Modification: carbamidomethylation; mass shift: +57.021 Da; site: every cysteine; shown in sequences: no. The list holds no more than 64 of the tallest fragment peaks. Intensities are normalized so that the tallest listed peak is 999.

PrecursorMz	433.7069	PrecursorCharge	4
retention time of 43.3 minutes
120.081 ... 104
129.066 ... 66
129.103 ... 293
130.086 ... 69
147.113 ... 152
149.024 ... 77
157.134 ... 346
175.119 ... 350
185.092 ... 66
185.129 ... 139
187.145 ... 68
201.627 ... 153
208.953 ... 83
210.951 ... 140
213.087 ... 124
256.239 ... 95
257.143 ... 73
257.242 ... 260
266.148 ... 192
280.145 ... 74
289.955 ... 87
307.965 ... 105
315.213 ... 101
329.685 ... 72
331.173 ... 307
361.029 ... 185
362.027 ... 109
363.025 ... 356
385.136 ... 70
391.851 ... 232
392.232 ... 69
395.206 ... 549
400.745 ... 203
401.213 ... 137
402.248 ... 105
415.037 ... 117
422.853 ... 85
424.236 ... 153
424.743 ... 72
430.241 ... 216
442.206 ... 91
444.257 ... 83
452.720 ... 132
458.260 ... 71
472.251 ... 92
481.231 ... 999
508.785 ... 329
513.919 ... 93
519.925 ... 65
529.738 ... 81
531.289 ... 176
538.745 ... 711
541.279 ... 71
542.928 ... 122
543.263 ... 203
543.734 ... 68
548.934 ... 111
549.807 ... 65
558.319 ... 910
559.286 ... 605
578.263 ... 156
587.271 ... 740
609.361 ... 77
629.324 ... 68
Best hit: SSRVEPDGDMTRPER - 0.99
Molecular formula: C68H114N24O27S | Calculated mass: 1730.8006 Da | Precursor mass error: -1.2 ppm | Measured neutral mass: 1730.798 Da
Labelled peaks: 175.119 = y1, 401.213 = y3, 329.685 = y5++, 395.206 = y6++, 452.720 = y7++, 481.231 = y8++, 538.745 = y9++, 587.271 = y10++, 391.851 = y10+++, 519.925 = y13+++, 548.934 = y14+++, 331.173 = b3, 430.241 = b4, 559.286 = b5, 280.145 = b5++, 529.738 = y9-H2O++, 578.263 = y10-H2O++, 541.279 = b5-H2O, 402.248 = a4, 531.289 = a5, 185.092 = int. PD-CO, 213.087 = int. PD, 385.136 = int. PDGD, 472.251 = int. SRVE

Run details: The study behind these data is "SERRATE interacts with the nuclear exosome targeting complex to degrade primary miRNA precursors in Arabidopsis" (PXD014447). Origin (species): Arabidopsis thaliana. Digestion was done with trypsin. The experiment used Q Exactive as its mass spectrometer.